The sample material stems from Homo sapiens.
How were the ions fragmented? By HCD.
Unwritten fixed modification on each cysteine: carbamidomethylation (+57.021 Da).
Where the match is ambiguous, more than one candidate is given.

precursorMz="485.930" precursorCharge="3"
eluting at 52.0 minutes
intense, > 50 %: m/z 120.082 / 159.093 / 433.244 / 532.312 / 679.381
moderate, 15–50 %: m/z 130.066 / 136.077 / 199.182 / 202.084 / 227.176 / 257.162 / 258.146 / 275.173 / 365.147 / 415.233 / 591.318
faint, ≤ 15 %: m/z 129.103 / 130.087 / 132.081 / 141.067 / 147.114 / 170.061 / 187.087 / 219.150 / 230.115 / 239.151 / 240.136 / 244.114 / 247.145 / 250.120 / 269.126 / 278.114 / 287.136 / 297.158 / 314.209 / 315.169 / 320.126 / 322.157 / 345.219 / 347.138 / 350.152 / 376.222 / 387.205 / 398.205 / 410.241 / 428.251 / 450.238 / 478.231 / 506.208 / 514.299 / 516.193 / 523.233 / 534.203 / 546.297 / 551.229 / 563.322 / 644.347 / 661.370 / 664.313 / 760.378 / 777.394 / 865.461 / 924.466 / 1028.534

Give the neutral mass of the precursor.
1454.768 Da, found by subtracting 1.00728 from the m/z and multiplying the difference by 3.

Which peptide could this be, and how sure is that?
- LLSNYWFVGTQK (99%)

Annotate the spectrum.
F immonium 120.082 | y1-H2O 129.103 | y1-NH3 130.087 | Y immonium 136.077 | y1 147.114 | W immonium 159.093 | a2 199.182 | SN internal 202.084 | FV-CO internal 219.150 | b2 227.176 | TQ internal 230.115 | FV internal 247.145 | NY-CO internal 250.120 | y2-H2O 257.162 | y2-NH3 258.146 | GTQ-H2O internal 269.126 | y2 275.173 | NY internal 278.114 | GTQ internal 287.136 | LSN-H2O internal 297.158 | b3 314.209 | LSN internal 315.169 | YW-CO internal 322.157 | SNY-H2O internal 347.138 | YW internal 350.152 | SNY internal 365.147 | y3 376.222 | b4-H2O 410.241 | y4-H2O 415.233 | b4 428.251 | y4 433.244 | LSNY internal 478.231 | y5-H2O 514.299 | y5 532.312 | SNYW internal 551.229 | a5 563.322 | b5 591.318 | y6-H2O 661.370 | y6 679.381 | b6-NH3 760.378 | b6 777.394 | y7 865.461 | b7 924.466 | y8 1028.534

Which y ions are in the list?
y1, y2, y3, y4, y5, y6, y7 and y8.